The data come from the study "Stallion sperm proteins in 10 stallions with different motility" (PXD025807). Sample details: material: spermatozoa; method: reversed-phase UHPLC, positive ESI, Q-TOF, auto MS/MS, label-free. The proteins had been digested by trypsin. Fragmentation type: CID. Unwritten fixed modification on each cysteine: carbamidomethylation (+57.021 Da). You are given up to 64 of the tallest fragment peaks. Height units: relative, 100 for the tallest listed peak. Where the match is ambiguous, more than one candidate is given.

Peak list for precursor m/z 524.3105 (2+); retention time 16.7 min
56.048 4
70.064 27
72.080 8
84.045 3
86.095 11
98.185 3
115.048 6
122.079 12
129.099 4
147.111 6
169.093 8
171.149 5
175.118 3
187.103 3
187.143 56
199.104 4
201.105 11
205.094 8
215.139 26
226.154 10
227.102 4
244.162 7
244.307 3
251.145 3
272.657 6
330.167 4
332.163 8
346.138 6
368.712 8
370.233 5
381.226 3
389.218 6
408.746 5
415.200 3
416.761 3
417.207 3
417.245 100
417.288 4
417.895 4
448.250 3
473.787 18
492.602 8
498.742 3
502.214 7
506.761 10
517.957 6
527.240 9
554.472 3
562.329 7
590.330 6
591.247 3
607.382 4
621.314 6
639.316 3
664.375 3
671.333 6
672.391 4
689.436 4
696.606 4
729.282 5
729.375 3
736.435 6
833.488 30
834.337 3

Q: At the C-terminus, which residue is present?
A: Lysine, written K.

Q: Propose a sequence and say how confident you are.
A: TLPEIIHPK [secure]

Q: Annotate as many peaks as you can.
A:
- y7²⁺, 417.245
- a2, 187.143
- y7, 833.488
- P immonium, 70.064
- b2, 215.139
- y8²⁺, 473.787
- L/I immonium, 86.095
- y2-H2O, 226.154
- y6²⁺, 368.712
- y2, 244.162
- y6, 736.435
- PEIIH internal, 590.330
- y1, 147.111
- y5, 607.382
- PE internal, 227.102
- y3, 381.226
- E-H2O immonium, 84.045

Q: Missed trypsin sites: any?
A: Zero.

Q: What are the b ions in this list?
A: b2.

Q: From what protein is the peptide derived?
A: Maestro heat like repeat family member 2B (MROH2B, F7AX38), residues 532 to 540.